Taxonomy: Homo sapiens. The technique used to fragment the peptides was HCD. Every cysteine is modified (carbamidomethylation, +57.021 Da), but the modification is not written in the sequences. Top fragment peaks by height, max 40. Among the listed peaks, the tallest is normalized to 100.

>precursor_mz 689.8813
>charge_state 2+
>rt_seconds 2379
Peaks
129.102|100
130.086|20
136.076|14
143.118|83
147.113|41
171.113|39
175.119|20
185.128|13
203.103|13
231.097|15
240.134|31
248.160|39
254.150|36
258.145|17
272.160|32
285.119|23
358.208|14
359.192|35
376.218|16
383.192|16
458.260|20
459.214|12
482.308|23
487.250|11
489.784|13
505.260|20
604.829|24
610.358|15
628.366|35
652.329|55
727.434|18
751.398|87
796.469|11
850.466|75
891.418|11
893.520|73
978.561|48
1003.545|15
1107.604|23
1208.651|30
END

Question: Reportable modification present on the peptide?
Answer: No, none to report.

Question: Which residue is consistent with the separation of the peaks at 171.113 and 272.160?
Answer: The distance between the peaks is 101.047, which fits the residue mass of threonine (T), 101.048.

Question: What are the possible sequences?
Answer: GITEKVVFEQTK
Confidence: very strong, 99%

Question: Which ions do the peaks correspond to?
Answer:
  129.102 y1-H2O+
  130.086 y1-NH3+
  143.118 a2+
  147.113 y1+
  171.113 b2+
  203.103 int(TE-CO)
  231.097 int(TE)
  240.134 int(EK-H2O)
  248.160 y2+
  254.150 b3-H2O+
  258.145 int(EK)
  272.160 b3+
  358.208 y3-H2O+
  359.192 y3-NH3+
  376.218 y3+
  383.192 b4-H2O+
  458.260 int(TEKV)
  487.250 y4-H2O+
  489.784 y8++
  505.260 y4+
  604.829 y10++
  610.358 b6-H2O+
  628.366 b6+
  652.329 y5+
  727.434 b7+
  751.398 y6+
  850.466 y7+
  978.561 y8+
  1003.545 b9+
  1107.604 y9+
  1208.651 y10+

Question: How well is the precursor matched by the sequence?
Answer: The computed m/z is 689.8825; the error is therefore -1.7 ppm.

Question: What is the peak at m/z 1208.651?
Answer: What appears at m/z 1208.651 is y10+, namely the last 10 residues (TEKVVFEQTK), charge 1+.